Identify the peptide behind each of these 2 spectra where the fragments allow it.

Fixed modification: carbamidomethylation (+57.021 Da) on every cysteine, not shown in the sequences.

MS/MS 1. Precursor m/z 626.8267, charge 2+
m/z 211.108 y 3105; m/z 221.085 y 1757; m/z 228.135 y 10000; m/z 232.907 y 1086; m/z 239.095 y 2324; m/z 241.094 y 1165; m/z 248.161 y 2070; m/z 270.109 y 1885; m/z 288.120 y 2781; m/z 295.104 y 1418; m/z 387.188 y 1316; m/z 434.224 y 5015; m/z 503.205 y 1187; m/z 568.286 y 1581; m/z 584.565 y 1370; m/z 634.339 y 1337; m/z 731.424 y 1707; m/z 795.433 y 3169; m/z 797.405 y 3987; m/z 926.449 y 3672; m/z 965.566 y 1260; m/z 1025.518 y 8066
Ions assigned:
248.161	y2
434.224	y4
634.339	y5
797.405	y6
926.449	y7
1025.518	y8
228.135	b2
568.286	y9-H2O²⁺
211.108	b2-NH3
270.109	int GET-H2O
288.120	int GET
387.188	int K[Lactyl]GE
Best match: VQVEYK[Lactyl]GETK
ID confidence: 75%

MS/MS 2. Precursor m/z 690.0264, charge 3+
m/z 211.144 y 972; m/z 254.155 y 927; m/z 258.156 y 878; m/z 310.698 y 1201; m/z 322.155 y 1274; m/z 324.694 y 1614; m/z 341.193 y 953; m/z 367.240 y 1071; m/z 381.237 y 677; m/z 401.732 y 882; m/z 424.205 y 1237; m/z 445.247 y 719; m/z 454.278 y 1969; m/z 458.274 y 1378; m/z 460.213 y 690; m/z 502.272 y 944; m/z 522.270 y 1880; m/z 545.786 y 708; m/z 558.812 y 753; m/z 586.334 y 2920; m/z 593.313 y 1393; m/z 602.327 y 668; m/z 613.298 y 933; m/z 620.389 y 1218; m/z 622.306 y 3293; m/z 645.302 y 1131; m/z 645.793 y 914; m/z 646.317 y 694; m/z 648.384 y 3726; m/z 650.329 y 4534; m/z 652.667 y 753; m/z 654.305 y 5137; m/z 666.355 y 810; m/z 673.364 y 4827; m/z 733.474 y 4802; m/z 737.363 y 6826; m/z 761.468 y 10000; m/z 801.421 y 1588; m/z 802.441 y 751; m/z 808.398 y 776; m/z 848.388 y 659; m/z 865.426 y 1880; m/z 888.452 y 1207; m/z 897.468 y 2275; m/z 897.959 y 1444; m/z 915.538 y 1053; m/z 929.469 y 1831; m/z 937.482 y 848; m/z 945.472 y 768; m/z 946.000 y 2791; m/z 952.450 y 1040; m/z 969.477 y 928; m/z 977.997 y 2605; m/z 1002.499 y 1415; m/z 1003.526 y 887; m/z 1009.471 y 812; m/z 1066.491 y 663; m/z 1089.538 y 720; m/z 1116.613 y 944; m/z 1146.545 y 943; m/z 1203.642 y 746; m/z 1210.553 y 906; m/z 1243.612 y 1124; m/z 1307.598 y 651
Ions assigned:
322.155	y2
522.270	y3
593.313	y4
650.329	y5
737.363	y6
865.426	y7
952.450	y8
1009.471	y9
1066.491	y10
1210.553	y12
1307.598	y13
654.305	y13²⁺
929.469	y18²⁺
977.997	y19²⁺
211.144	b2
454.278	b4
648.384	b6
324.694	b6²⁺
761.468	b7
381.237	b7²⁺
915.538	b9
458.274	b9²⁺
1116.613	b12
558.812	b12²⁺
1203.642	b13
602.327	b13²⁺
666.355	b14²⁺
258.156	y2-CH4SO
586.334	y5-CH4SO
673.364	y6-CH4SO
801.421	y7-CH4SO
848.388	y7-NH3
424.205	y7-H2O²⁺
888.452	y8-CH4SO
945.472	y9-CH4SO
1002.499	y10-CH4SO
1146.545	y12-CH4SO
622.306	y13-CH4SO²⁺
645.302	y13-H2O²⁺
645.793	y13-NH3²⁺
897.468	y18-CH4SO²⁺
969.477	y19-NH3²⁺
620.389	a6
733.474	a7
341.193	int PSR
Best match: LPSRPPLPGSGGSQSGAK[Lactyl]M[Oxidation]R
ID confidence: 75%

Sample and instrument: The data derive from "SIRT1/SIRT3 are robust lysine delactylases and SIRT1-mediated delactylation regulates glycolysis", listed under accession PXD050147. Material from Homo sapiens was analysed. The sample: strain: HepG2; material: cells; health: hepatoblastoma; genotype: SIRT1 knockout; extract: lysine lactylation peptide enrichment (pan anti-Kla). The sample was digested using trypsin. Tandem mass spectra were obtained on Q Exactive HF by means of HCD fragmentation.